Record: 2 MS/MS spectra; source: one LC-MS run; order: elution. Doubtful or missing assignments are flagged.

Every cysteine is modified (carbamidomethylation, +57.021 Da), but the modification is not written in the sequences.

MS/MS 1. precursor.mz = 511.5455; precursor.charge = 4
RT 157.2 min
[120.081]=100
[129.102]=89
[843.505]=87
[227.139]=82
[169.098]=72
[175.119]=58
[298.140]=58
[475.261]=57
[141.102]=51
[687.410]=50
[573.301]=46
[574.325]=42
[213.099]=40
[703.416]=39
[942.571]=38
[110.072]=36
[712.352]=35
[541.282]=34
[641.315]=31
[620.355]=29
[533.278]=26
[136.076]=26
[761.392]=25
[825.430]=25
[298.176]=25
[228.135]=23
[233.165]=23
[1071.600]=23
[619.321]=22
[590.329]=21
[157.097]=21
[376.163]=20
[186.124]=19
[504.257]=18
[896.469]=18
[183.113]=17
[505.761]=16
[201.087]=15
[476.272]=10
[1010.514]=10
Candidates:
1. KTFVNITPAEVGVLVGKDR | very strong, 99%
PTMs: none
Interpreted peaks: 175.12 [y1], 475.26 [y4], 574.33 [y5], 687.41 [y6], 843.51 [y8], 942.57 [y9], 1071.60 [y10], 620.36 [y12^2], 590.33 [b5], 703.42 [b6], 573.30 [b5-NH3], 298.14 [int. PAE], 120.08 [imm F]

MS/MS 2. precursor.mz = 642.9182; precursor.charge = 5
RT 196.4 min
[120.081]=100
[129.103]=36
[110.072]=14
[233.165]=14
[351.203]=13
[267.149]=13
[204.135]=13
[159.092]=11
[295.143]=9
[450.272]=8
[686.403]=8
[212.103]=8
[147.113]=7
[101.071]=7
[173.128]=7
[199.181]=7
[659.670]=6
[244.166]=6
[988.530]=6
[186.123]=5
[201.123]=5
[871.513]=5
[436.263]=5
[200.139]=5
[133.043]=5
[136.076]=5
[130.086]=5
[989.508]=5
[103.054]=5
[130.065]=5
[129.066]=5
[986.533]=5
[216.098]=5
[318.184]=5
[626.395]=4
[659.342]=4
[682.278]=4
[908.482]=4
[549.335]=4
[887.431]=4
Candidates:
1. AGPNTN[Deamidated]GSQFFICTAKTEWLDGKHVVFGK | moderate, 70%
2. AGPN[Deamidated]TNGSQFFICTAKTEWLDGKHVVFGK | very weak, 15%
Interpreted peaks (top candidate): 147.11 [y1], 204.14 [y2], 351.20 [y3], 450.27 [y4], 549.34 [y5], 686.40 [y6], 871.51 [y8], 436.26 [y8^2], 986.53 [y9], 908.48 [y16^2], 659.34 [y17^3], 129.07 [b2], 129.10 [y1-H2O], 130.09 [y1-NH3], 186.12 [y2-H2O], 682.28 [b8-H2O], 101.07 [a2], 200.14 [int. AK], 212.10 [int. PN], 216.10 [int. NT], 267.15 [int. FF-CO], 295.14 [int. FF], 110.07 [imm H], 120.08 [imm F], 133.04 [imm C(cam)], 159.09 [imm W], 659.67 [y17^3 M+1]

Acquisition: The sample under study is from Homo sapiens. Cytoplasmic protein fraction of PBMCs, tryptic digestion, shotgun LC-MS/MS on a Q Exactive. The sample: material: peripheral blood mononuclear cells; treatment: inflammatory stimulation; extract: cytoplasmic protein fraction; method: Q Exactive, shotgun LC-MS/MS. These are HCD spectra.